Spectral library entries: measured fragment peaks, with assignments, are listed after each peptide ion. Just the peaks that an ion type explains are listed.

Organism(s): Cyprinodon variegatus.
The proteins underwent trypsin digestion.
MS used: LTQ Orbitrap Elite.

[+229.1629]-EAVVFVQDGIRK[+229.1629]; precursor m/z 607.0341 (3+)
120.081 [32] imm. F
230.170 [100] intact tag
331.218 [8] a1
359.213 [13] b1
376.275 [44] y1
430.249 [28] b2
501.322 [9] a3
515.350 [14] y2-NH3
529.318 [41] b3
628.387 [49] b4
685.456 [14] y4-NH3
702.479 [95] y4
775.457 [36] b5
1117.607 [9] b8
1191.695 [11] y8
1290.769 [10] y9
1819.090 [53] precursor
Reliability: 99%

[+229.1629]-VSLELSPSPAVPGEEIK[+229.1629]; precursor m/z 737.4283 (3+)
230.170 [41] intact tag
329.240 [16] b1
376.276 [24] y1
413.168 [18] int PGEE
451.262 [10] y6 2+
529.357 [12] b3
658.399 [91] b4
771.480 [33] b5
804.466 [20] y5
840.507 [12] b6-H2O
858.512 [64] b6
901.518 [100] y6
Reliability: 99%